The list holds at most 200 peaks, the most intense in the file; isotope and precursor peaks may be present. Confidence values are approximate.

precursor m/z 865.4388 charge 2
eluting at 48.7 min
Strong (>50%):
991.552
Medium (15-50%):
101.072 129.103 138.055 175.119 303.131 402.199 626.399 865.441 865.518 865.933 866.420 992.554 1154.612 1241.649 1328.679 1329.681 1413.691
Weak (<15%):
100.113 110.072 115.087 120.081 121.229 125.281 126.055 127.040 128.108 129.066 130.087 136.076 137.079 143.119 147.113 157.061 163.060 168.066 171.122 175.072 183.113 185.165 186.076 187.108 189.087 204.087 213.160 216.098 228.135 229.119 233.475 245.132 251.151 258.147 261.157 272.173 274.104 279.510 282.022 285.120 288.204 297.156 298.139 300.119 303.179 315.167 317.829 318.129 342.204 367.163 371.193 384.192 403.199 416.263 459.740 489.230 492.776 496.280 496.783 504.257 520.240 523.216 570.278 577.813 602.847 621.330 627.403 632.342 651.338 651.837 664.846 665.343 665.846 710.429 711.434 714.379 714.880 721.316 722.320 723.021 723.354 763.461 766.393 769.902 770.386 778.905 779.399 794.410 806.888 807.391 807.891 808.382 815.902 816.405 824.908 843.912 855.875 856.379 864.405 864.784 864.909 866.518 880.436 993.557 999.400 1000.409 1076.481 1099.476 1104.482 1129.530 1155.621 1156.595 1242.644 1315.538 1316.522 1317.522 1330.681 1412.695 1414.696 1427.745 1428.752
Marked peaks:
175.119,y1 +R
303.179,y2 +Q
416.263,y3 +L
626.399,y5 +PL
763.461,y6 +H
991.552,y8 +PM
496.280,y8++
1154.612,y9 +Y
577.813,y9++
1241.649,y10 +S
621.330,y10++
1328.679,y11 +S
664.846,y11++
1427.745,y12 +V
714.379,y12++
175.072,b2 +SS
303.131,b3 +Q
402.199,b4 +V
489.230,b5 +S
1104.482,b10
769.902,y13-NH3++
157.061,b2-H2O
285.120,b3-H2O
384.192,b4-H2O
721.316,b7-H2O
1076.481,a10
865.441,parent++
187.108,internal VS
216.098,internal SQ
228.135,internal QV
297.156,internal SQV-H2O
315.167,internal SQV
101.072,Q immonium
110.072,H immonium
136.076,Y immonium
137.079,Y immonium M+1
403.199,b4 M+1
496.783,y8++ M+1
627.403,y5 M+1
714.880,y12++ M+1
722.320,b7-H2O M+1
992.554,y8 M+1
993.557,y8 M+2
1155.621,y9 M+1
1242.644,y10 M+1
1329.681,y11 M+1
1330.681,y11 M+2
1428.752,y12 M+1
Match: SSQVSSYPMHPLLQR
Confidence: confident, 99%
Modified residues: none
Calculated mass: 1728.8617 Da
Matched intensity: 56%
Source protein: Immunoglobulin-like domain-containing receptor 1 (ILDR1, Q86SU0)
Location: 245-259
Order not shown by the fragments: P8-M9, P11-L12

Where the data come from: This one is from Homo sapiens. The sample: material: kidney tissue; method: LC-MS/MS, Q Exactive HF. The sample was digested using trypsin. Peptide fragmentation: HCD.